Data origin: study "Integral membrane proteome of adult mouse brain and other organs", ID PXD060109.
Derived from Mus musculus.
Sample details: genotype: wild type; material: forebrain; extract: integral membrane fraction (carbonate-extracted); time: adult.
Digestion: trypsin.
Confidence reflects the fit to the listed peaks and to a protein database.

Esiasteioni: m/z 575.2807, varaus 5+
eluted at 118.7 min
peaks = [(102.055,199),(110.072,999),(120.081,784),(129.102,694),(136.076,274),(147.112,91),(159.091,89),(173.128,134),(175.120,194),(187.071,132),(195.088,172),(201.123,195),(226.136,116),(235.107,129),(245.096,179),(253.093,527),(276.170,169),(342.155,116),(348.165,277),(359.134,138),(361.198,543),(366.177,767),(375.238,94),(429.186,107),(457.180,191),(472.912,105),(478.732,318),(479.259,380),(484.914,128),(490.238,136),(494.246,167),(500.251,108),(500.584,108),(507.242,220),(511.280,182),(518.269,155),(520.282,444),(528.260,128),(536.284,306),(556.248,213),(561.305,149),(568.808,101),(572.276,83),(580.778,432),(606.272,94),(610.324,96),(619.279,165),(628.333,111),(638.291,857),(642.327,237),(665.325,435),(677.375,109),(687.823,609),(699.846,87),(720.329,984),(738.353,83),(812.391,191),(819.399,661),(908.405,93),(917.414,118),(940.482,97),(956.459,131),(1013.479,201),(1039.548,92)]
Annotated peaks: 175.120 y1 +R, 361.198 y2 +W, 490.238 y3 +E, 619.279 y4 +E, 720.329 y5 +T, 819.399 y6 +V, 956.459 y7 +H, 478.732 y7²⁺, 1013.479 y8 +G, 507.242 y8²⁺, 580.778 y9²⁺ +F, 638.291 y10²⁺ +D, 687.823 y11²⁺ +V, 738.353 y12²⁺ +T, 917.414 y15²⁺ +PM[+15.9949]N, 253.093 b2 +HD, 366.177 b3 +I, 479.259 b4 +I, 536.284 b5 +G, 665.325 b6 +E, 812.391 b7 +F, 940.482 b8 +K, 1039.548 b9 +V, 520.282 b9²⁺, 568.808 b10²⁺ +P, 642.327 b11²⁺ +M[+15.9949], 500.251 b13³⁺ +NT, 908.405 y15-H2O²⁺, 348.165 b3-H2O, 518.269 b5-H2O, 511.280 b9-H2O²⁺, 173.128 int(TV-CO), 187.071 int(GE), 195.088 int(GH), 201.123 int(TV), 245.096 int(PM[+15.9949]), 276.170 int(FK), 342.155 int(FGH), 375.238 int(FKV), 457.180 int(DFGH), 102.055 Imm-E, 110.072 Imm-H, 120.081 Imm-F, 159.091 Imm-W, 500.584 b13³⁺ 13C
Putative IDs:
1. HDIIGEFKVPM[+15.9949]NTVDFGHVTEEWR (prob. 99%)
PTMs: oxidation on M11
Elemental formula: C129H190N34O39S
Calculated monoisotopic mass: 2871.3650 Da
Matched intensity: 82%
Cleavages seen: 22 of 23
Protein match: Synaptotagmin-1 (Syt1, P46096)
Protein positions: 237-260
Species: Mus musculus
Residues whose order the peaks leave open: H1-D2